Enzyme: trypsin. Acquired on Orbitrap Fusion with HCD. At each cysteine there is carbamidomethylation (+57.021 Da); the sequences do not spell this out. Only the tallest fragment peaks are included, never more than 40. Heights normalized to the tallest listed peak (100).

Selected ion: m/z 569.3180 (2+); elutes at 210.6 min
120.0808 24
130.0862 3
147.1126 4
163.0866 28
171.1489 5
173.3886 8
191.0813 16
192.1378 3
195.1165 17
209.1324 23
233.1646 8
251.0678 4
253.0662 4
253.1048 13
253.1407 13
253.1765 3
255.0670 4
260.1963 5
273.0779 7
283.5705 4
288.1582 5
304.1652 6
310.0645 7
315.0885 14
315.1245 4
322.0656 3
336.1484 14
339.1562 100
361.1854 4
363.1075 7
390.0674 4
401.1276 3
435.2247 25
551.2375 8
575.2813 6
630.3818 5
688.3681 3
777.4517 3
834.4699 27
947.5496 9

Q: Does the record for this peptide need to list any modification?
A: Yes. On the peptide: carbamylation on the N-terminus.

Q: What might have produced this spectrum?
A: (+43.01)-FLGFEQILK, 90%

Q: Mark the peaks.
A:
m/z 120.0808: immonium F
m/z 130.0862: y1-NH3
m/z 147.1126: y1
m/z 163.0866: a1
m/z 191.0813: b1
m/z 260.1963: y2
m/z 304.1652: b2
m/z 361.1854: b3
m/z 630.3818: y5
m/z 777.4517: y6
m/z 834.4699: y7
m/z 947.5496: y8

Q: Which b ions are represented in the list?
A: b1, b2 and b3.

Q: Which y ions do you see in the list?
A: y1, y2, y5, y6, y7 and y8.

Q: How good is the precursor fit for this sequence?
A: The mass error is -1.4 ppm, as the calculated m/z is 569.3188.